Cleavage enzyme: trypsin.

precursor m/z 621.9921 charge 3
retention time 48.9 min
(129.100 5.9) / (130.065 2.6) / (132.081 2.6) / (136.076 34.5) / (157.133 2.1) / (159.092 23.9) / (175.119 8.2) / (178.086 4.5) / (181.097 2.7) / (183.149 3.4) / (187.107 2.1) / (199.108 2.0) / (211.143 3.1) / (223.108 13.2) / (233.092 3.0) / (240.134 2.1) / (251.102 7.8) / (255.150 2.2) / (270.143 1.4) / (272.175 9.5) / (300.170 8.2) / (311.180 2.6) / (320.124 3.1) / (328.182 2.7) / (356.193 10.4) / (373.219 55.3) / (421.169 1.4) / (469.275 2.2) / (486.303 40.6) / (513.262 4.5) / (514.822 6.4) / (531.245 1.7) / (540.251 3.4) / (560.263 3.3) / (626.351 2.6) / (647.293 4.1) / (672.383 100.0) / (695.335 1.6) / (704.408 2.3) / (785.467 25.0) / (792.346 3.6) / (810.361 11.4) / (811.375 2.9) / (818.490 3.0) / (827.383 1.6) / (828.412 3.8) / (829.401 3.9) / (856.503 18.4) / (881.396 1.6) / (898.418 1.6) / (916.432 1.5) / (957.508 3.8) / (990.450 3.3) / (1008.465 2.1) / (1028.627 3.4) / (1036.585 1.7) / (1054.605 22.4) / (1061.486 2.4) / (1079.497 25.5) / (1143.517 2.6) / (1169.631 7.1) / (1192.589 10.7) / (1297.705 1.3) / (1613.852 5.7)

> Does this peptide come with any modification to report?
Modifications to report: none.

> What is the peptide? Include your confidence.
YSSTQKDPTAIWLPTR
Confidence: firm
Not ruled out: none in contention

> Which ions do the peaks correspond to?
mz,ion
175.12,y(1)
373.22,y(3)
486.30,y(4)
672.38,y(5)
785.47,y(6)
856.50,y(7)
1054.61,y(9)
1169.63,y(10)
1613.85,y(14)
251.10,b(2)
695.34,b(6)
810.36,b(7)
1008.47,b(9)
1079.50,b(10)
540.25,b(10)²⁺
1192.59,b(11)
356.19,y(3)-NH3
469.28,y(4)-NH3
328.18,y(5)-NH3²⁺
1036.59,y(9)-H2O
233.09,b(2)-H2O
320.12,b(3)-H2O
421.17,b(4)-H2O
792.35,b(7)-H2O
990.45,b(9)-H2O
1061.49,b(10)-H2O
531.25,b(10)-H2O²⁺
223.11,a(2)
181.10,int(PT-H2O)
183.15,int(LP-CO)
199.11,int(PT)
211.14,int(LP)
270.14,int(PTA)
272.18,int(IW-CO)
300.17,int(IW)
136.08,immonium Y
159.09,immonium W

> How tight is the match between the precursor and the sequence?
Compared with the calculated m/z (621.9915), the error amounts to +1.0 ppm.

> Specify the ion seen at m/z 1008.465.
The peak at m/z 1008.465 is assigned to b(9), which represents the first 9 residues (YSSTQKDPT), charge 1+.